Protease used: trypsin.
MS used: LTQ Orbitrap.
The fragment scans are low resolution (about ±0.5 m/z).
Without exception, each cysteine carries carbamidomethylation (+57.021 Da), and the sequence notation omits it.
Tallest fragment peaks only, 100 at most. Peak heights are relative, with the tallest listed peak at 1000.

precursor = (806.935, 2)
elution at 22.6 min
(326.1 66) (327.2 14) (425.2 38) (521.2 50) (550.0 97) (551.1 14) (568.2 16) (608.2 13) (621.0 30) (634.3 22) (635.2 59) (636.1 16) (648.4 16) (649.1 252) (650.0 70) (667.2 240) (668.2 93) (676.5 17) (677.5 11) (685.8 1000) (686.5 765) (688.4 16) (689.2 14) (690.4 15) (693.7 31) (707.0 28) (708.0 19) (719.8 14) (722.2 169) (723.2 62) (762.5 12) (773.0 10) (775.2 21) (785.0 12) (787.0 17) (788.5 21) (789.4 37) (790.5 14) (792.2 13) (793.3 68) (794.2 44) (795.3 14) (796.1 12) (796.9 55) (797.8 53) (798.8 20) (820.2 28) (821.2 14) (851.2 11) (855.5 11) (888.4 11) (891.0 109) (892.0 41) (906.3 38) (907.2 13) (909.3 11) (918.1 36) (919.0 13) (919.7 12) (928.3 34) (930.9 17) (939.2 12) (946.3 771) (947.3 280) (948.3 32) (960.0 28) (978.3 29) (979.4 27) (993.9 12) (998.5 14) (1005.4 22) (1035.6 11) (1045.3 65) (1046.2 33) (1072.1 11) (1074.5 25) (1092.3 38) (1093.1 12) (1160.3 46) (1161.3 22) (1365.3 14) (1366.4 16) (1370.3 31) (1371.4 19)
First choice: EIPLDVPSQICITK - near certain, 99%
Mods: only the fixed ones | Chemical formula: C71H121N17O23S | Share of listed intensity explained: 56% | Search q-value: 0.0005 | Measured neutral mass: 1611.855 Da
Ion assignments:
mz,ion
521.2,y4
550.0,b5-H2O
551.1,b5-H2O iso1
634.3,y5
649.1,b6-H2O
650.0,b6-H2O iso1
667.2,b6
668.2,b6 iso1
685.8,y12 2+
928.3,y8-H2O
946.3,y8
947.3,y8 iso1
1045.3,y9
1046.2,y9 iso1
1074.5,b10-H2O
1092.3,b10
1160.3,y10
1161.3,y10 iso1